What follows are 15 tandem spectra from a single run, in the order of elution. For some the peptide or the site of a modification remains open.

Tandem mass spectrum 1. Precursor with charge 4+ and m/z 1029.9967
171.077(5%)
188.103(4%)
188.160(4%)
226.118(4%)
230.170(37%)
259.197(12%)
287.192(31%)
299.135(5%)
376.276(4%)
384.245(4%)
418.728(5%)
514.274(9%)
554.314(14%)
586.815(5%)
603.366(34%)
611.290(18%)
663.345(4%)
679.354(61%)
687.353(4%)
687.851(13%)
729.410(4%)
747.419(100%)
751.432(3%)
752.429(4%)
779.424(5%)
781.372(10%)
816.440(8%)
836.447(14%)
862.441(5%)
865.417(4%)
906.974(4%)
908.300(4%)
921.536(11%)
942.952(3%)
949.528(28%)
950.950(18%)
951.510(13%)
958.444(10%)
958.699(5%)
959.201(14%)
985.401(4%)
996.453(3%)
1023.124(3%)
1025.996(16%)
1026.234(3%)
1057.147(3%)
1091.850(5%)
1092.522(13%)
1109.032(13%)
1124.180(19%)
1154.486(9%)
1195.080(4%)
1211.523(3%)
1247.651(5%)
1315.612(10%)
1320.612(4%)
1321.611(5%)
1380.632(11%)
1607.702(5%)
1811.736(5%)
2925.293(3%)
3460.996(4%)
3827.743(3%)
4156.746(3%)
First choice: (+229.16)-GPP(+15.99)GPQGLP(+15.99)GQP(+15.99)GTAGEP(+15.99)GRDGNP(+15.99)GSDGQPGRDGSP(+15.99)GGK(+229.16) - low, 40%; else something else - low, 60%
Peak labels: 171.077 P(+15.99)G internal, 226.118 PQ internal, 230.170 whole tag, 259.197 a1, 287.192 b1, 299.135 P(+15.99)GQ internal, 376.276 y1, 384.245 b2, 554.314 b4, 586.815 y10^2+, 603.366 y4, 679.354 y12^2+, 729.410 y6-H2O, 747.419 y6, 751.432 a6, 779.424 b6, 781.372 y22^3+, 836.447 b7, 862.441 y7, 865.417 y16^2+, 921.536 a8, 949.528 b8, 950.950 y18^2+, 958.444 y38^4+, 958.699 y38^4+ iso1, 1109.032 b21^2+, 1124.180 b33^3+, 1247.651 b11, 1380.632 b27^2+

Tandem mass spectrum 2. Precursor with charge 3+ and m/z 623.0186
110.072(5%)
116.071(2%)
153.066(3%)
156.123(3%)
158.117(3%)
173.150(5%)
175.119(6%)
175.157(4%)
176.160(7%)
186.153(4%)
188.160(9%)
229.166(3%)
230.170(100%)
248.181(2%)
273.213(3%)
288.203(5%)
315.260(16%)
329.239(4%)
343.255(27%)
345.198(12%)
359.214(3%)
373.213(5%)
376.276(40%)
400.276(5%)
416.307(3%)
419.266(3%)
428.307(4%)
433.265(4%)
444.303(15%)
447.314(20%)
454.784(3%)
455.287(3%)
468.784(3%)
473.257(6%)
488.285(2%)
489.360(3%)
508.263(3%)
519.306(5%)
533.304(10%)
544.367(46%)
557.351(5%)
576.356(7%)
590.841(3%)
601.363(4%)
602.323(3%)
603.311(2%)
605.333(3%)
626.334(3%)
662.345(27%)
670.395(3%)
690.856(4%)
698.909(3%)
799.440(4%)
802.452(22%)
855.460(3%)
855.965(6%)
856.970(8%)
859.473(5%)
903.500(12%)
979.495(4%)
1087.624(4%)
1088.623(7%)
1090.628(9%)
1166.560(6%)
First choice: (+229.16)-DYK(+229.16)AEE(+14.02)DPAK(+229.16) - medium, 75%; else (+229.16)-DYK(+229.16)AEED(+14.02)PAK(+229.16) - very low, 15%
The fragments leave the site open.
Protein match: Phosphatidylinositol transfer protein alpha isoform (Pitpna, P53810) | Species: Mus musculus
Peak labels (top candidate): 230.170 whole tag, 345.198 b1, 376.276 y1, 433.265 b3^2+, 447.314 y2, 468.784 b4^2+, 508.263 b2, 533.304 b5^2+, 544.367 y3, 662.345 b7^2+, 802.452 y5

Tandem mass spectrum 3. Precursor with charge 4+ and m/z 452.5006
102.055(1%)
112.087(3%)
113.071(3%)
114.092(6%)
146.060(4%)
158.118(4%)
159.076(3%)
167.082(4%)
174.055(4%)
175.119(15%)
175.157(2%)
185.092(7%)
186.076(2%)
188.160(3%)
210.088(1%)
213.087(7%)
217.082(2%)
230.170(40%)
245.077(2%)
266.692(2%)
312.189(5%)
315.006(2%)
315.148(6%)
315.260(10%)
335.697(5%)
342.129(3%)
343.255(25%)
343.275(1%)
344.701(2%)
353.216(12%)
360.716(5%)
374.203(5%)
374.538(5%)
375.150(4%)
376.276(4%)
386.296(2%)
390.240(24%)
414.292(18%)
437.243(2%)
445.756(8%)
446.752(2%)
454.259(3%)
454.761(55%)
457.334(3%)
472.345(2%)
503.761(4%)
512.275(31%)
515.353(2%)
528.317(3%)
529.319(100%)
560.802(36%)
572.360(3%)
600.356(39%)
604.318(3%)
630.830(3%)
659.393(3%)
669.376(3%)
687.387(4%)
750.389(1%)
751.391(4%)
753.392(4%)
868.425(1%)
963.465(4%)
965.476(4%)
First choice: (+229.16)-IADASPDEGW(+3.99)K(+229.16)R - fairly high, 90%
Modified residues: a TMT 6/10/11-plex tag on the N-terminus, oxidation to kynurenine on W10 and a TMT 6/10/11-plex tag on K11 | Elemental formula: C73[13C]8H129N19[15N]2O25 | Explained intensity: 84% | Protein match: Titin (Ttn, A2ASS6) | Species: Mus musculus | Order not fixed by the main ion series: G9-W10
Peak labels: 102.055 Imm-E, 112.087 Imm-R-NH3, 159.076 AS internal, 167.082 SP-H2O internal, 175.119 y1, 185.092 SP internal, 213.087 PD internal, 217.082 DE-CO internal, 230.170 whole tag, 245.077 DE internal, 266.692 y2^2+, 315.260 a1, 342.129 PDE internal, 343.255 b1, 353.216 y3-NH3^2+, 374.203 y7^3+, 374.538 y7^3+ iso1, 386.296 a2, 390.240 y4^2+, 414.292 b2, 445.756 y5-H2O^2+, 454.761 y5^2+, 503.761 y6-NH3^2+, 512.275 y6^2+, 515.353 y2-NH3, 529.319 b3, 560.802 y7^2+, 572.360 a4, 600.356 b4, 604.318 y8^2+, 630.830 y9-H2O^2+, 659.393 a5, 669.376 b5-H2O, 687.387 b5

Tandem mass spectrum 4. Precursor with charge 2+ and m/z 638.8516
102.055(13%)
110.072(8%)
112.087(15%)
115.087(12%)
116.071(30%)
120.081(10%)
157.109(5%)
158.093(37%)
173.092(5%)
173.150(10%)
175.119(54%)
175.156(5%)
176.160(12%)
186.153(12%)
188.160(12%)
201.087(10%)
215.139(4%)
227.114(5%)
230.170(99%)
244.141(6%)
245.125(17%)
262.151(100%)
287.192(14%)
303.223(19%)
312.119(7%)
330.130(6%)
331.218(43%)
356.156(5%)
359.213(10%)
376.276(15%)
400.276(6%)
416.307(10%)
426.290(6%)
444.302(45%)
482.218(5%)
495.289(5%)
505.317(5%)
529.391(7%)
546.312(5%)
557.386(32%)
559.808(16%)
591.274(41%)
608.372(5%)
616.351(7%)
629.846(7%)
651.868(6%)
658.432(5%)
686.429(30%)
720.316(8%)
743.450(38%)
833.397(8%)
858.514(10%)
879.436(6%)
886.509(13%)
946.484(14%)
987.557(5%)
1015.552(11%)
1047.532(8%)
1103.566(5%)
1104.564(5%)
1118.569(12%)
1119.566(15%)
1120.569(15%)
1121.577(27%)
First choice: (+229.16)-TLLEGE(+14.02)ESR - fairly high, 85%; else something else - very low, 15%
Modified residues: a TMT 6/10/11-plex tag on the N-terminus and methylation on E6 | Elemental formula: C51[13C]4H94N13[15N]O20 | Explained intensity: 70% | Protein match: Keratin, type II cytoskeletal 1 (KRT1, P04264) | Species: Homo sapiens | Order not fixed by the main ion series: none
Peak labels: 102.055 Imm-E, 112.087 Imm-R-NH3, 157.109 y1-H2O, 158.093 y1-NH3, 173.092 GE(+14.02)-CO internal, 175.119 y1, 201.087 GE(+14.02) internal, 230.170 whole tag, 244.141 y2-H2O, 245.125 y2-NH3, 262.151 y2, 303.223 a1, 312.119 EGE(+14.02)-H2O internal, 330.130 EGE(+14.02) internal, 331.218 b1, 416.307 a2, 426.290 b2-H2O, 444.302 b2, 529.391 a3, 557.386 b3, 591.274 y5, 629.846 parent-H2O^2+, 658.432 a4, 686.429 b4, 720.316 y6, 743.450 b5, 833.397 y7, 858.514 a6, 886.509 b6, 946.484 y8, 987.557 a7, 1015.552 b7

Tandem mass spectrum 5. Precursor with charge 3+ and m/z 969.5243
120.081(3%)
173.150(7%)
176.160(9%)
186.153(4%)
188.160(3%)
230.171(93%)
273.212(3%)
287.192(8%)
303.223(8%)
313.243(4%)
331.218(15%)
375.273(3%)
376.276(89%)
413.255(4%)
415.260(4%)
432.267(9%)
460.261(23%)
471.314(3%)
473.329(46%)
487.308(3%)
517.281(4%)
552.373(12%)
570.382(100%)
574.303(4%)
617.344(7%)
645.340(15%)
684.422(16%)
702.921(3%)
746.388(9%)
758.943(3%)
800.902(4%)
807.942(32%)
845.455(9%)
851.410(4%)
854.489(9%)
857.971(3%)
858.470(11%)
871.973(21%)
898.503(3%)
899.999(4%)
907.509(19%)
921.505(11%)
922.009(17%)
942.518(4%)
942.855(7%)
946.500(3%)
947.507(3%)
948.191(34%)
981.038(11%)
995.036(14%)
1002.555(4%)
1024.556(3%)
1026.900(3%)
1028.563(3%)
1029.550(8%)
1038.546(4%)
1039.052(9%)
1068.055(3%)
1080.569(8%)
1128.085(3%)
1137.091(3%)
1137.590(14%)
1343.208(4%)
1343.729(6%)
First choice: (+229.16)-TEGGATVTVK(+229.16)DD(-18.01)QVFSM(+15.99)NPPK(+229.16) - low, 45%; else (+229.16)-TEGGATVTVK(+229.16)D(-18.01)DQVFSM(+15.99)NPPK(+229.16) - low, 45%
The fragments leave the site open.
Protein match: Myosin-4 (Myh4, Q5SX39) | Species: Mus musculus
Peak labels (top candidate): 120.081 Imm-F, 230.171 whole tag, 303.223 a1, 331.218 b1, 376.276 y1, 432.267 a2, 460.261 b2, 473.329 y2, 517.281 b3, 552.373 y3-H2O, 570.382 y3, 574.303 b4, 617.344 a5, 645.340 b5, 684.422 y4, 746.388 b6, 807.942 b12^2+, 845.455 b7, 854.489 y6-CH4SO, 871.973 b13^2+, 921.505 b14^2+, 922.009 b14^2+ iso1, 946.500 b8, 947.507 b8 iso1, 948.191 parent-CH4SO^3+, 981.038 y13^2+, 995.036 b15^2+, 1029.550 b16-H2O^2+, 1038.546 b16^2+, 1039.052 b16^2+ iso1

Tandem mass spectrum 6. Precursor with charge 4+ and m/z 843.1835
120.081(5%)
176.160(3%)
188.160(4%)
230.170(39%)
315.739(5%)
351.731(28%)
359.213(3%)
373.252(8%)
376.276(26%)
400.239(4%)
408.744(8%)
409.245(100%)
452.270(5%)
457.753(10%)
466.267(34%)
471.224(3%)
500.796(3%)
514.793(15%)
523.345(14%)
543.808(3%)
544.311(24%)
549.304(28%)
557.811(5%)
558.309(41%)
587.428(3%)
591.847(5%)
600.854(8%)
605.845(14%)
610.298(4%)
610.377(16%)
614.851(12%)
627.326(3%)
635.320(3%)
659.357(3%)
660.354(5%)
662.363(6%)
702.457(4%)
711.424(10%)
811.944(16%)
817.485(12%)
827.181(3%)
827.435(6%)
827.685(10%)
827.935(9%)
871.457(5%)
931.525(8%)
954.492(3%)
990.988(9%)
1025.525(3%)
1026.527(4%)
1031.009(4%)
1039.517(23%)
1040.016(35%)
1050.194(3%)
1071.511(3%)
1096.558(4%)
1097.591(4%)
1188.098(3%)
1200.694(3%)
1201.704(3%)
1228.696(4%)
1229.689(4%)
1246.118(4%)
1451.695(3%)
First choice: (+229.16)-K(+229.16)DDNPSLPPFERPEAEAM(+15.99)C(+57.02)TSFK(+229.16) - medium, 75%; else (+229.16)-K(+229.16)DDNPSLPPFERP(+15.99)EAEAMC(+57.02)TSFK(+229.16) - very low, 5%; else (+229.16)-K(+229.16)DDNPSLP(+15.99)PFERPEAEAMC(+57.02)TSFK(+229.16) - very low, 5%; else (+229.16)-K(+229.16)DDNPSLPP(+15.99)FERPEAEAMC(+57.02)TSFK(+229.16) - very low, 5%
The fragments leave the site open.
Protein match: Albumin (Alb, P07724) | Species: Mus musculus
Peak labels (top candidate): 120.081 Imm-F, 230.170 whole tag, 351.731 b2^2+, 376.276 y1, 400.239 b3-H2O^2+, 409.245 b3^2+, 457.753 b4-NH3^2+, 466.267 b4^2+, 471.224 PPFE internal, 514.793 b5^2+, 523.345 y2, 549.304 b6-H2O^2+, 558.309 b6^2+, 587.428 b1, 605.845 b7-H2O^2+, 610.377 y3, 614.851 b7^2+, 627.326 PPFER internal, 702.457 b2, 711.424 y4, 817.485 b3, 827.181 parent-CH4SO^4+, 827.435 parent-CH4SO^4+ iso1, 827.685 parent-CH4SO^4+ iso2, 827.935 parent-CH4SO^4+ iso3, 871.457 y5, 931.525 b4, 954.492 y6-CH4SO, 1025.525 y7-CH4SO, 1026.527 y7-CH4SO iso1, 1039.517 y16-CH4SO^2+, 1040.016 y16-CH4SO^2+ iso1, 1071.511 y16^2+, 1097.591 b6-H2O, 1200.694 a7, 1201.704 a7 iso1, 1228.696 b7, 1229.689 b7 iso1

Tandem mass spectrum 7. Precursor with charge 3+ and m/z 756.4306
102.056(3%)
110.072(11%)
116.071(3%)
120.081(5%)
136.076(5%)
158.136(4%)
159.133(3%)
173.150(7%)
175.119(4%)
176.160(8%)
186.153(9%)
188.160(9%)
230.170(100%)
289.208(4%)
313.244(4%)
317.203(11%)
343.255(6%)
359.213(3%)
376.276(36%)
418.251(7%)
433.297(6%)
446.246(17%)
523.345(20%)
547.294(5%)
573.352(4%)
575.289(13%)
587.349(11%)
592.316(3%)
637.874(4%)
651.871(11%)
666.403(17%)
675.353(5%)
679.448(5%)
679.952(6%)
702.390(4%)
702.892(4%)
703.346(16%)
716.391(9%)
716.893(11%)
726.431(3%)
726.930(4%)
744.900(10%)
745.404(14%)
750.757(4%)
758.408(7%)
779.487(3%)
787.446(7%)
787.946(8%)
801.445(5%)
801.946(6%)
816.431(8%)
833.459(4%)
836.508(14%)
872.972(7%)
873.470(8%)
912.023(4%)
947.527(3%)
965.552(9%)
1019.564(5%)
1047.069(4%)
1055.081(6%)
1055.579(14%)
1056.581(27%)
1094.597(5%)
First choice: (+229.16)-SEEQLK(+229.16)EEGIE(+14.02)FK(+229.16) - fairly high, 90%
Modified residues: a TMT 6/10/11-plex tag on the N-terminus, a TMT 6/10/11-plex tag on K6, methylation on E11 and a TMT 6/10/11-plex tag on K13 | Elemental formula: C93[13C]12H170N19[15N]3O32 | Explained intensity: 67% | Protein match: Dihydrolipoyl dehydrogenase, mitochondrial (Dld, O08749) | Species: Mus musculus | Order not fixed by the main ion series: none
Peak labels: 102.056 Imm-E, 120.081 Imm-F, 230.170 whole tag, 289.208 a1, 317.203 b1, 376.276 y1, 418.251 a2, 446.246 b2, 523.345 y2, 547.294 a3, 575.289 b3, 587.349 b6^2+, 651.871 b7^2+, 666.403 y3, 675.353 a4, 703.346 b4, 716.391 b8^2+, 716.893 b8^2+ iso1, 726.431 y8^2+, 726.930 y8^2+ iso1, 744.900 b9^2+, 745.404 b9^2+ iso1, 750.757 parent-NH3^3+, 779.487 y4, 801.445 b10^2+, 801.946 b10^2+ iso1, 816.431 b5, 836.508 y5, 872.972 b11^2+, 873.470 b11^2+ iso1, 965.552 y6, 1094.597 y7

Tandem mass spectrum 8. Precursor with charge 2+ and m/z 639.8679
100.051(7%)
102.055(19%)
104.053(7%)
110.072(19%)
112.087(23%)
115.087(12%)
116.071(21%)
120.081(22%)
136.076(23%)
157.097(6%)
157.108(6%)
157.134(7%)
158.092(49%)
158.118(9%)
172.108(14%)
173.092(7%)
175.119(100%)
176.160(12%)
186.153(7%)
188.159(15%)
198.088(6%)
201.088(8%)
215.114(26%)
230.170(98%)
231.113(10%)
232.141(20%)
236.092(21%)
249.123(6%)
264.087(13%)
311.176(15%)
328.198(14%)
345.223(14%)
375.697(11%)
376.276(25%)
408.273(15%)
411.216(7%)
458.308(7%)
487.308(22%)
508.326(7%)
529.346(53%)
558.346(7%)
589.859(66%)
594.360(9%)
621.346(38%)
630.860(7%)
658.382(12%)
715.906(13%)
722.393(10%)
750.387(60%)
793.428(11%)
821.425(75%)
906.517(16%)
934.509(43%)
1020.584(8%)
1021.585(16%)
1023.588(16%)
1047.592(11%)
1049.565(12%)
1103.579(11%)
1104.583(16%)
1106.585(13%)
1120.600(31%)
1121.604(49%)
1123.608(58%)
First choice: (+229.16)-YK(+100.02)EALLGR - fairly high, 90%
Modified residues: a TMT 6/10/11-plex tag on the N-terminus and succinylation on K2 | Elemental formula: C55[13C]4H96N13[15N]O17 | Explained intensity: 54% | Protein match: Rho GDP-dissociation inhibitor 1 (Arhgdia, Q99PT1) | Species: Mus musculus | Order not fixed by the main ion series: Y1-K2
Peak labels: 102.055 Imm-E, 112.087 Imm-R-NH3, 136.076 Imm-Y, 157.108 y1-H2O, 158.092 y1-NH3, 173.092 EA-CO internal, 175.119 y1, 201.088 EA internal, 215.114 y2-NH3, 230.170 whole tag, 232.141 y2, 328.198 y3-NH3, 345.223 y3, 411.216 b4^2+, 458.308 y4, 529.346 y5, 621.346 b2, 630.860 parent-H2O^2+, 658.382 y6, 722.393 a3, 750.387 b3, 793.428 a4, 821.425 b4, 906.517 a5, 934.509 b5, 1047.592 b6

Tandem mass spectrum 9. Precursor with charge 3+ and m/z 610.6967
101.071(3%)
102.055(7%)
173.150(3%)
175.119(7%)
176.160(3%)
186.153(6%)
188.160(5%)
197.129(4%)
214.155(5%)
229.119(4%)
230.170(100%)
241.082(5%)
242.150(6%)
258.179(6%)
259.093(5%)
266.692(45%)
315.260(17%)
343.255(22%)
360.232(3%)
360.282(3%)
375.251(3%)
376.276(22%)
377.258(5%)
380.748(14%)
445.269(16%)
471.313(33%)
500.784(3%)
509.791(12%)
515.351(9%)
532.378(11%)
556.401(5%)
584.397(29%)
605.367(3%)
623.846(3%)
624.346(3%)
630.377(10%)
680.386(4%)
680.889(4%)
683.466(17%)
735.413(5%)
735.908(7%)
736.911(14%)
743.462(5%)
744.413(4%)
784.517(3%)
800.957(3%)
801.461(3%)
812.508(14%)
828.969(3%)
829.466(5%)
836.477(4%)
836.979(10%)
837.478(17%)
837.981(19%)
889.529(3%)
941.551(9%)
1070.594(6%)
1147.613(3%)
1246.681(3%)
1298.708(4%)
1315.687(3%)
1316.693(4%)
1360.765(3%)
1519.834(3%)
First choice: (+229.16)-LQVELEEK(+100.02)RK(+229.16) - fairly high, 85%; else (+229.16)-LQVLEEEK(+100.02)RK(+229.16) - very low, 5%
These differ by one swap of neighbours.
Modified residues: a TMT 6/10/11-plex tag on the N-terminus, succinylation on K8 and a TMT 6/10/11-plex tag on K10 | Elemental formula: C75[13C]8H142N18[15N]2O25 | Explained intensity: 65% | Protein match: E1A-binding protein p400 (Ep400, Q8CHI8) | Species: Mus musculus | Order not fixed by the main ion series: V3-L5
Peak labels (top candidate): 101.071 Imm-Q, 102.055 Imm-E, 229.119 VE internal, 230.170 whole tag, 241.082 EE-H2O internal, 258.179 y2-NH3^2+, 259.093 EE internal, 266.692 y2^2+, 315.260 a1, 343.255 b1, 376.276 y1, 380.748 y3^2+, 445.269 y4^2+, 471.313 b2, 500.784 y5-H2O^2+, 509.791 y5^2+, 515.351 y2-NH3, 532.378 y2, 680.386 y8^2+, 680.889 y8^2+ iso1, 735.413 y9-H2O^2+, 735.908 y9-NH3^2+, 743.462 y3-NH3, 744.413 y9^2+, 784.517 a5, 812.508 b5, 889.529 y4, 941.551 b6, 1070.594 b7, 1298.708 b8

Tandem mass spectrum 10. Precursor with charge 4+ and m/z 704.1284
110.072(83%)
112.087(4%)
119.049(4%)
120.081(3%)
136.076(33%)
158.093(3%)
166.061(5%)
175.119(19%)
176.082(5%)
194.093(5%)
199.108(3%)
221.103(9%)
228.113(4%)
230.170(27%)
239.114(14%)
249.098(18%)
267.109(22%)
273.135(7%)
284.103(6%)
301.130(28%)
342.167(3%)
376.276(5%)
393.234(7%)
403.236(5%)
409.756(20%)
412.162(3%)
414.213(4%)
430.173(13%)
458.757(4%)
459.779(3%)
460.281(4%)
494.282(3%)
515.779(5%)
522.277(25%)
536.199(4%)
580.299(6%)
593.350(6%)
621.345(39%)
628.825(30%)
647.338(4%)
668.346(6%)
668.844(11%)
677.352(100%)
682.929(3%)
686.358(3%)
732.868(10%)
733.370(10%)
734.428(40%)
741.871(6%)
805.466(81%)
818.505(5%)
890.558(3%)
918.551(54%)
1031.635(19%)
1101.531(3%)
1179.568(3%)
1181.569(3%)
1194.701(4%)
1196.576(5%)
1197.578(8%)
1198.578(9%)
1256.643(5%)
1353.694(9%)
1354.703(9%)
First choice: (+229.16)-YEVLALLYHEPPED(-18.01)DK(+229.16)ASQR - low, 50%; else (+229.16)-YEVLALLYHEPPEDD(-18.01)K(+229.16)ASQR - low, 40%
The fragments leave the site open.
Protein match: Calsequestrin-1 (Casq1, O09165) | Species: Mus musculus
Peak labels (top candidate): 110.072 Imm-H, 112.087 Imm-R-NH3, 136.076 Imm-Y, 158.093 y1-NH3, 175.119 y1, 230.170 whole tag, 239.114 HE-CO internal, 249.098 HE-H2O internal, 267.109 HE internal, 273.135 YH-CO internal, 301.130 YH internal, 393.234 b1, 409.756 y5^2+, 412.162 YHE-H2O internal, 414.213 LYH internal, 430.173 YHE internal, 458.757 y6-NH3^2+, 494.282 a2, 515.779 y7^2+, 522.277 b2, 536.199 PPED(-18.01)D internal, 580.299 y8^2+, 593.350 a3, 621.345 b3, 628.825 y9^2+, 668.346 y10-H2O^2+, 668.844 y10-NH3^2+, 677.352 y10^2+, 732.868 y11-H2O^2+, 733.370 y11-H2O^2+ iso1, 734.428 b4, 741.871 y11^2+, 805.466 b5, 818.505 y5, 890.558 a6, 918.551 b6, 1031.635 b7, 1194.701 b8, 1256.643 y9, 1353.694 y10, 1354.703 y10 iso1

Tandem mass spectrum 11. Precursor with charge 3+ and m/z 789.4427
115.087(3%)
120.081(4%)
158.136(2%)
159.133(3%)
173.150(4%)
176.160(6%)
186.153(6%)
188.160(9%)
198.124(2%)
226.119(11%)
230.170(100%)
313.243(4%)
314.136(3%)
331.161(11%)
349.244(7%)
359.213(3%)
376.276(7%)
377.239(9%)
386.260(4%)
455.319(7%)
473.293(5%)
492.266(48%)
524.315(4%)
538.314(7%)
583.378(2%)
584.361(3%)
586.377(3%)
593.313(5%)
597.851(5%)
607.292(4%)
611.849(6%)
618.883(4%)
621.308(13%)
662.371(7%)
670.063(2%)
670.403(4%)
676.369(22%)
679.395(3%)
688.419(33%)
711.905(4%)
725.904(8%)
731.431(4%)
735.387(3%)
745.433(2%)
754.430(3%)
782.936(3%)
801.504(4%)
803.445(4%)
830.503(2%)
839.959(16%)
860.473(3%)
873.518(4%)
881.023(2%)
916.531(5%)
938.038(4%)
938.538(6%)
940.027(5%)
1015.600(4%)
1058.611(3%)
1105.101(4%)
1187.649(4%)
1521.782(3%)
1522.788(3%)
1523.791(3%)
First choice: none found

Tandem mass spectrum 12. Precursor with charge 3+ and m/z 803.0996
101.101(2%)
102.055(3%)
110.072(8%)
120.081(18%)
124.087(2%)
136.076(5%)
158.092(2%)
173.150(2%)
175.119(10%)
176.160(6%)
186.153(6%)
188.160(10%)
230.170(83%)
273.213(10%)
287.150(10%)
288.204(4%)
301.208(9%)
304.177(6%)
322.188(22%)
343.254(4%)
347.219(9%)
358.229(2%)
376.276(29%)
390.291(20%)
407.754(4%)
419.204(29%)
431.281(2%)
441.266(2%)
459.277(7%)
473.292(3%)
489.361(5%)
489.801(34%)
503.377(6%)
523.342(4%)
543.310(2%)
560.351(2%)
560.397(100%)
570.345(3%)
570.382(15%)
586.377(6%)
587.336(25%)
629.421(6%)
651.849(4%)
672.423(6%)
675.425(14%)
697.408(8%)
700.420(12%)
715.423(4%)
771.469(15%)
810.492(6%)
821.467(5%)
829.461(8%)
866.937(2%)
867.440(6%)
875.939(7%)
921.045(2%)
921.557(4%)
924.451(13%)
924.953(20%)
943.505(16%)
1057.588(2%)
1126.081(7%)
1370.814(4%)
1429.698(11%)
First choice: no reliable match

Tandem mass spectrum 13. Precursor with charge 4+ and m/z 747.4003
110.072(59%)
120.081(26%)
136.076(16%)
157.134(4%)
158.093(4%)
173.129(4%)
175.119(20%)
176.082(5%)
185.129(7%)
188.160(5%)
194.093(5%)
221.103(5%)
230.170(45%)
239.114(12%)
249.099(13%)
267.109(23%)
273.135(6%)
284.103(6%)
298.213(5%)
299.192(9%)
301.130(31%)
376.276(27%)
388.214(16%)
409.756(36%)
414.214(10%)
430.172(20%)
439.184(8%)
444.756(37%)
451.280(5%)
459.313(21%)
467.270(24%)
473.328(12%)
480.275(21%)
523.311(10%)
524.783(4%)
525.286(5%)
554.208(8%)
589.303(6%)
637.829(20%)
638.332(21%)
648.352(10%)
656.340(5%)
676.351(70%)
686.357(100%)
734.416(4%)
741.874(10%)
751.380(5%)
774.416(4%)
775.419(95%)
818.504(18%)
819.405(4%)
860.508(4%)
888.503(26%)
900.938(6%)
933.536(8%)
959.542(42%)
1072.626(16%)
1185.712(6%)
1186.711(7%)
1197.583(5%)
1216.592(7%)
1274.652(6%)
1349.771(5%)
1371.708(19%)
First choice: no confident match

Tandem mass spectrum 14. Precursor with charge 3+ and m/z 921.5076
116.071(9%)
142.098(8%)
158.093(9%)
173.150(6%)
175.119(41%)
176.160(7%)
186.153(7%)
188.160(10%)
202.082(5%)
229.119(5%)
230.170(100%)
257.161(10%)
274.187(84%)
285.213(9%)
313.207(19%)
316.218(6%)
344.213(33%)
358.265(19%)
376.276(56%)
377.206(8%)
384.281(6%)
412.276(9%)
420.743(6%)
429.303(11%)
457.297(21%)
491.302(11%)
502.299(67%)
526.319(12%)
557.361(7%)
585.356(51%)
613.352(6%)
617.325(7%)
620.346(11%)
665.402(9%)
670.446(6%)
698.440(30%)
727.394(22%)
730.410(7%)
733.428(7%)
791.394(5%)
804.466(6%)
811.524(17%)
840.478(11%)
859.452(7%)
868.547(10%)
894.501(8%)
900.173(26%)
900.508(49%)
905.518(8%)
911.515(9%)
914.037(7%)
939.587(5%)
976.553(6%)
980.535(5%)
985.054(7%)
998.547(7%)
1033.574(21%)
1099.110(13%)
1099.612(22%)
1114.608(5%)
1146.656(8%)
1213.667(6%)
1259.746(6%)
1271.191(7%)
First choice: (+229.16)-M(+15.99)VNSNLASVE(+14.02)ELK(+229.16)EIDVEVR - low, 45%; else (+229.16)-M(+15.99)VNSNLASVEE(+14.02)LK(+229.16)EIDVEVR - low, 45%; else something else - very low, 10%
The fragments leave the site open.
Protein match: Pyruvate dehydrogenase E1 component subunit alpha, somatic form, mitochondrial (Pdha1, P35486) | Species: Mus musculus
Peak labels (top candidate): 158.093 y1-NH3, 175.119 y1, 230.170 whole tag, 257.161 y2-NH3, 274.187 y2, 377.206 b1, 412.276 b2-CH4SO, 502.299 y4, 526.319 b3-CH4SO, 613.352 b4-CH4SO, 617.325 y5, 665.402 y9^2+, 727.394 b5-CH4SO, 730.410 y6, 791.394 b5, 840.478 b6-CH4SO, 859.452 y7, 894.501 y13^2+, 900.173 parent-CH4SO^3+, 900.508 parent-CH4SO^3+ iso1, 911.515 b7-CH4SO, 998.547 b8-CH4SO

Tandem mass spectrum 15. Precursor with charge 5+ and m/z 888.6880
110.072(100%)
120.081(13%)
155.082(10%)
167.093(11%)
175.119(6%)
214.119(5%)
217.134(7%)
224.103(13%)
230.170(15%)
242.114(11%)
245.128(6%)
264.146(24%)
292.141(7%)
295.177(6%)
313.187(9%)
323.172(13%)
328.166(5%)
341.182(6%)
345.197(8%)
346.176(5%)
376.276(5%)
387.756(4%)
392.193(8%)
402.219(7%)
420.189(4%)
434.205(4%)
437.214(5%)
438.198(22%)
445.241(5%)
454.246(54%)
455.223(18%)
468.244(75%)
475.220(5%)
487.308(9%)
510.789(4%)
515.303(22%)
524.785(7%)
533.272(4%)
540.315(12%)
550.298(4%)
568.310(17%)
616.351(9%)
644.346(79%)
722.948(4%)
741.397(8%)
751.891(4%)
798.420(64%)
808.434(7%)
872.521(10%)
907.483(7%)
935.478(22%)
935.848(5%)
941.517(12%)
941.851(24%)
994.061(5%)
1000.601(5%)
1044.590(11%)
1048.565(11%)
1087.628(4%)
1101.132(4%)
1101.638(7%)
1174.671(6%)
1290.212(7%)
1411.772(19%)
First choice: (+229.16)-DGIEPGHIPGSVNIPFTEFLTNEGLEK(+229.16)SPEEIK(+229.16)R with an M+2 precursor - high, 99%
Modified residues: a TMT 6/10/11-plex tag on the N-terminus, a TMT 6/10/11-plex tag on K27 and a TMT 6/10/11-plex tag on K33 | Elemental formula: C191[13C]12H321N46[15N]3O61 | Explained intensity: 77% | Protein match: 3-mercaptopyruvate sulfurtransferase (Mpst, Q99J99) | Species: Mus musculus | Order not fixed by the main ion series: P9-N13, P15-E18, N22-E23, G24-E26, P29-E30, E31-K33
Peak labels: 110.072 Imm-H, 120.081 Imm-F, 155.082 PG internal, 175.119 y1, 214.119 VN internal, 217.134 PF-CO internal, 224.103 PGS-H2O internal, 230.170 whole tag, 242.114 PGS internal, 245.128 PF internal, 292.141 PGH internal, 328.166 PFT-H2O internal, 341.182 PGSV internal, 345.197 b1, 346.176 PFT internal, 387.756 y4^2+, 402.219 b2, 455.223 PGSVN internal, 468.244 b7^2+, 475.220 PFTE internal, 487.308 a3, 515.303 b3, 524.785 b8^2+, 568.310 PGSVNI internal, 616.351 a4, 644.346 b4, 722.948 y8^2+, 741.397 b5, 751.891 b13^2+, 798.420 b6, 808.434 b14^2+, 872.521 y11^2+, 907.483 a7, 935.478 b7, 941.517 y20^3+, 941.851 y20^3+ iso1, 994.061 y13^2+, 1000.601 y6, 1044.590 y14^2+, 1048.565 b8, 1087.628 y7, 1101.132 y15^2+, 1101.638 y15^2+ iso1, 1174.671 y16^2+, 1411.772 y20^2+

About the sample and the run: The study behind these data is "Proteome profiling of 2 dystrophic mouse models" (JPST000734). Origin (species): Mus musculus. For digestion, trypsin was used. Measured on Q Exactive (HCD).